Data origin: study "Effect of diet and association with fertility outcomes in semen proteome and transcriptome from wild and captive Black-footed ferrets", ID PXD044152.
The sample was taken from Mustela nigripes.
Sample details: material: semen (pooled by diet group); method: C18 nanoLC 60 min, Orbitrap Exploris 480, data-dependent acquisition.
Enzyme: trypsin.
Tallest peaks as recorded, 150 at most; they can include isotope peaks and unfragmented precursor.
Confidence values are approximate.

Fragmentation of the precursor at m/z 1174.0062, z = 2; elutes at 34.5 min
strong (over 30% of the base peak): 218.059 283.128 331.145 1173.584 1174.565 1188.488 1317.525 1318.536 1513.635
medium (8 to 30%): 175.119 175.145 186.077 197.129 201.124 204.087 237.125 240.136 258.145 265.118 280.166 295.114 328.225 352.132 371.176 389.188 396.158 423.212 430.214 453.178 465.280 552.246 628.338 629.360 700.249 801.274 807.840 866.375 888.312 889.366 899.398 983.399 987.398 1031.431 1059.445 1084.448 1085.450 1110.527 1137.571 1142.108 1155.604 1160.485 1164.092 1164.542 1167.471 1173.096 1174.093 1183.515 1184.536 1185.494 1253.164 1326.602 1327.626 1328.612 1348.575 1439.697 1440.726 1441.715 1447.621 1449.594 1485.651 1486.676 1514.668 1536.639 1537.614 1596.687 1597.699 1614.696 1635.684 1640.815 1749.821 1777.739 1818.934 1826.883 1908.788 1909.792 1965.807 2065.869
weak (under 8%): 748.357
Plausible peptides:
1) GC(cam)IVSTSC(cam)GHEEPVTYMGVTY	very high, 99%
Mods: carbamidomethylation on C2 and carbamidomethylation on C8
Molecular formula: C99H151N25O35S3
Calculated mass: 2345.9967 Da
Precursor mass error: +0.5 ppm
Backbone bonds with an ion: 12 of 20
Termini: one end was not made by the enzyme
Order not fixed by the main ion series: G1-C2, S5-H10, P13-V14, T20-Y21
Identified fragments: 283.128 y(2), 218.059 b(2), 331.145 b(3), 430.214 b(4), 1059.445 b(10), 1188.488 b(11), 1317.525 b(12), 1513.635 b(14), 1614.696 b(15), 807.840 b(15) 2+, 1777.739 b(16), 889.366 b(16) 2+, 1908.788 b(17), 1965.807 b(18), 983.399 b(18) 2+, 265.118 y(2)-H2O, 552.246 y(5)-H2O, 1596.687 b(15)-H2O, 1031.431 a(10), 1160.485 a(11), 1485.651 a(14), 240.136 internal GVT-H2O, 258.145 internal GVT, 352.132 internal YMG, 389.188 internal MGVT, 396.158 internal TYM, 453.178 internal TYMG, 1318.536 b(12) isotope, 1597.699 b(15)-H2O isotope, 1909.792 b(17) isotope